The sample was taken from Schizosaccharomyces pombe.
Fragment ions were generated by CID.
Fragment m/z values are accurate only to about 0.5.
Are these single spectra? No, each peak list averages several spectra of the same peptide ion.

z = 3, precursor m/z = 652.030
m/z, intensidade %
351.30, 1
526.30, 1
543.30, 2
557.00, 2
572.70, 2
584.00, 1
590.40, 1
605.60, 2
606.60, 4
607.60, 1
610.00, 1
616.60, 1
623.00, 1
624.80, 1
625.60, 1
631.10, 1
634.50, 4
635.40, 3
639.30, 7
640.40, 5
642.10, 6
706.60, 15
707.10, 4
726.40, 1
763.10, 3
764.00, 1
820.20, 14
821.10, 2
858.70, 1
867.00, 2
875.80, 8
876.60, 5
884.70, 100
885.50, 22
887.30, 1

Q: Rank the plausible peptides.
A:
1. SVENLEAVALQVYIHLR, probability 99%

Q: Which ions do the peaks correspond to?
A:
- 557.00: y9++
- 606.60: y10++
- 642.10: y11++
- 706.60: y12++
- 763.10: y13++
- 820.20: y14++
- 875.80: y15-H2O++ or y15-NH3++
- 884.70: y15++

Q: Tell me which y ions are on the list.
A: y9, y10, y11, y12, y13, y14 and y15.

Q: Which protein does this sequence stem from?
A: Probable coatomer subunit epsilon (sec28, O74767), residues 122 to 138.

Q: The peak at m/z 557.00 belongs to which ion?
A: m/z: 557.00 | Ion: y9++ | Description: the last 9 residues (ALQVYIHLR), charge 2+